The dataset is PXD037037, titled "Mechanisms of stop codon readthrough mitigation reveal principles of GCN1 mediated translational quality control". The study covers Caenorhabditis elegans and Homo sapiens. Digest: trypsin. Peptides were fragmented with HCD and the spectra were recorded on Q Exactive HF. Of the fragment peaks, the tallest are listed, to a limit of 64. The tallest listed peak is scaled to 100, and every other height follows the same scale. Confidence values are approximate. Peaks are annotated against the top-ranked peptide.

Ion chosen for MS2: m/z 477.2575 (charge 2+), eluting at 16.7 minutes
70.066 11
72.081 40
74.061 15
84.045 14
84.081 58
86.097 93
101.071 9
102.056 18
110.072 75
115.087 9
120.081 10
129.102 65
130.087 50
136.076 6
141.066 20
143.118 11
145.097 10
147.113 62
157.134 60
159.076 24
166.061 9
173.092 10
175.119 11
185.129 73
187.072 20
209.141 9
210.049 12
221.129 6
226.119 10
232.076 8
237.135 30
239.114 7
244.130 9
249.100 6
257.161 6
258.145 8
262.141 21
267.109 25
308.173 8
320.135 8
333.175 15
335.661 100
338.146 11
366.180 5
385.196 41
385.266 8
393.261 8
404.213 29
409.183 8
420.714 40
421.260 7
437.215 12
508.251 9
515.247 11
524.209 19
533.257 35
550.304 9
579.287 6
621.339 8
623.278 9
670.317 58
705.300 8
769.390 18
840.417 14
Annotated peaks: Imm-V at 72.081 | Imm-E-H2O at 84.045 | Imm-K-NH3 at 84.081 | Imm-L/I at 86.097 | Imm-E at 102.056 | Imm-H at 110.072 | y1-H2O at 129.102 | y1-NH3 at 130.087 | y1 at 147.113 | a2 at 157.134 | AD-CO internal at 159.076 | b2 at 185.129 | AD internal at 187.072 | VH-CO internal at 209.141 | VH internal at 237.135 | HE-CO internal at 239.114 | y2-H2O at 244.130 | HE-H2O internal at 249.100 | y2 at 262.141 | HE internal at 267.109 | AVH internal at 308.173 | HEA-H2O internal at 320.135 | y3 at 333.175 | y6^2+ at 335.661 | HEA internal at 338.146 | VHE internal at 366.180 | y7^2+ at 385.196 | a4 at 393.261 | y4 at 404.213 | HEAA internal at 409.183 | y8^2+ at 420.714 | b4 at 421.260 | AVHE internal at 437.215 | y5-H2O at 515.247 | y5 at 533.257 | b5 at 550.304 | b6 at 621.339 | y6 at 670.317 | y7 at 769.390 | y8 at 840.417
Interpretation: LAVHEAADK
Certainty: 0.99
Modifications: none
Formula: C41H68N12O14
Calculated monoisotopic mass: 952.4978 Da
Share of listed intensity explained: 83%
Cleavages seen: 8 of 8
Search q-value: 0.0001
Source protein: Interferon-related developmental regulator N-terminal domain-containing protein (CELE_F58B3.6, Q20965)
Residues: 385-393
Neutral mass: 952.500 Da
Order not fixed by the main ion series: none